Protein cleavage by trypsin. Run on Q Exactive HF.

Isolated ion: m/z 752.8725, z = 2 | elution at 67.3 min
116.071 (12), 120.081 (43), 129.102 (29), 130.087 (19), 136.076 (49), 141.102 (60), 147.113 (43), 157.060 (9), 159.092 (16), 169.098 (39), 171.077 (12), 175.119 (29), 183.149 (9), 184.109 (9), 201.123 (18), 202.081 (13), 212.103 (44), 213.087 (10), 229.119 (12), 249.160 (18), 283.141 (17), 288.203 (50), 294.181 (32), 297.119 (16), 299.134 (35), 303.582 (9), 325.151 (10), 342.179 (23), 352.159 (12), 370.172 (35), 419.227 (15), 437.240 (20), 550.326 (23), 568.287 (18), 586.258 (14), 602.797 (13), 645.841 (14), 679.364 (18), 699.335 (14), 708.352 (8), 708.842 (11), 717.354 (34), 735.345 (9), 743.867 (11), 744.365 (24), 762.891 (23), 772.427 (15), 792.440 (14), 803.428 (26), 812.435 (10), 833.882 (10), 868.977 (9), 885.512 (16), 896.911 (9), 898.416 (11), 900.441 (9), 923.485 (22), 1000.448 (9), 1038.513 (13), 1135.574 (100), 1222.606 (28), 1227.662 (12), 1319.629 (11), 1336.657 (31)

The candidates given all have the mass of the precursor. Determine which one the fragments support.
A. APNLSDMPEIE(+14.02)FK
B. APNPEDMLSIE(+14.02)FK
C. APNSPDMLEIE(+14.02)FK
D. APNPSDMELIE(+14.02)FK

Option C, APNSPDMLEIE(+14.02)FK.

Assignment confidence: strong
Matched peaks:
147.113	y1
294.181	y2
437.240	y3
550.326	y4
679.364	y5
792.440	y6
923.485	y7
1038.513	y8
1135.574	y9
568.287	y9++
1222.606	y10
1336.657	y11
717.354	y12++
169.098	b2
283.141	b3
370.172	b4
129.102	y1-H2O
130.087	y1-NH3
419.227	y3-H2O
602.797	y10-H2O++
1319.629	y11-NH3
708.352	y12-H2O++
708.842	y12-NH3++
352.159	b4-H2O
141.102	a2
342.179	a4
743.867	parent-H2O++
744.365	parent-NH3++
184.109	int. PN-CO
202.081	int. NS
212.103	int. PN
213.087	int. PD
299.134	int. PNS
586.258	int. PDMLE
699.335	int. PDMLEI
120.081	Imm-F